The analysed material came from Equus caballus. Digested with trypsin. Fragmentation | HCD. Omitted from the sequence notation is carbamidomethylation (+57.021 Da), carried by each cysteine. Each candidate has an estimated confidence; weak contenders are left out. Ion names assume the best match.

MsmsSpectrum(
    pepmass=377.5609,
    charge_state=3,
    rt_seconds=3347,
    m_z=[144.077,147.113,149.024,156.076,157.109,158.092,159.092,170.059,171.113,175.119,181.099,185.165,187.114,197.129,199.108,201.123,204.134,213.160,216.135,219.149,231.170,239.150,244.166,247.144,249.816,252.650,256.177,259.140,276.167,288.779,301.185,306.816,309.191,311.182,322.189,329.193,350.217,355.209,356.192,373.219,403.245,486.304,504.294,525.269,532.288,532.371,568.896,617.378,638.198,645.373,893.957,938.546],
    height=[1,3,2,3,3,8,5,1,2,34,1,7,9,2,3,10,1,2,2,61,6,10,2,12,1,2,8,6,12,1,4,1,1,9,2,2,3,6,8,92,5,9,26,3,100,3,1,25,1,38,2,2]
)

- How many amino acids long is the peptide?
  Length: 9 residues.

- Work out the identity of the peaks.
  - 157.109: y1-H2O
- 158.092: y1-NH3
- 171.113: internal PT-CO
- 175.119: y1
- 181.099: internal PT-H2O
- 187.114: y3(2+)
- 199.108: internal PT
- 239.150: b2-NH3
- 256.177: b2
- 259.140: y2-NH3
- 276.167: y2
- 355.209: y3-H2O
- 356.192: y3-NH3
- 373.219: y3
- 403.245: b3
- 486.304: y4
- 504.294: a4
- 532.288: b4
- 617.378: a5
- 645.373: b5
- 938.546: b8-H2O

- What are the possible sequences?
  VRFEILPTR
Assignment confidence: 99%
Not ruled out: none found